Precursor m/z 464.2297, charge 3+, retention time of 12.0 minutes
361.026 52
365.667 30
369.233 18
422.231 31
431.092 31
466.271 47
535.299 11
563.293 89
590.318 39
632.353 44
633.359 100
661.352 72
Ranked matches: {"RHGAPAAPS[Phospho]PPPR": 0.90}
Chemical formula: C57H92N21O18P; Calculated monoisotopic mass: 1389.6667 Da; Mass error: +0.4 ppm; Share of listed intensity explained: 66%; From protein: TBC1 domain family member 10B (TBC1D10B, Q4KMP7); Position in protein: 14-26; Measured neutral mass: 1389.667 Da
Marked peaks: 633.359 is a7, 661.352 is b7, 466.271 is y4, 632.353 is y6-98, 590.318 is b6, 422.231 is b4, 365.667 is y6^2+, 535.299 is y5-98

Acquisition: The biological source of the sample is Homo sapiens. Enzyme: trypsin. The instrument used was Q Exactive.